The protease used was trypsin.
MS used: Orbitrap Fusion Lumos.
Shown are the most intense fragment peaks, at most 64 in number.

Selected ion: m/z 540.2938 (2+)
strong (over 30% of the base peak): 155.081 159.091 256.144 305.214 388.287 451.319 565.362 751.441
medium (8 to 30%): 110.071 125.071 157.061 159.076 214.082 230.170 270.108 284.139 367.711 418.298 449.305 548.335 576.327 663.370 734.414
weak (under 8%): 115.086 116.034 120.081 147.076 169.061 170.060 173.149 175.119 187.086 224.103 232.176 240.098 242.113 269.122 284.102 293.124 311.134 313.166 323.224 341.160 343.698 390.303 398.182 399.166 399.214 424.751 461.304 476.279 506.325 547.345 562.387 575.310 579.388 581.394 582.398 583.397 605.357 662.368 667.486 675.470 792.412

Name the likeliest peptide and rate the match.
SSGPWNK[TMTpro]
Reliability: very likely

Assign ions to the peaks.
451.319: y1
565.362: y2
751.441: y3
424.751: y4++
548.335: y2-NH3
734.414: y3-NH3
157.061: b2-H2O
214.082: b3-H2O
311.134: b4-H2O
147.076: a2
224.103: int(SGP-H2O)
242.113: int(SGP)
341.160: int(GPW)
398.182: int(PWN)
159.091: W immonium
305.214: tag ion

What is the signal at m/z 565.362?
At m/z 565.362 the ion is y2, which denotes the last 2 residues (NK), charge 1+.

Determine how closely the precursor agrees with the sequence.
That is an error of -0.1 ppm, since the calculated m/z is 540.2939.

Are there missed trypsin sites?
Missed sites: 0.

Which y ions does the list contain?
y1, y2, y3 and y4.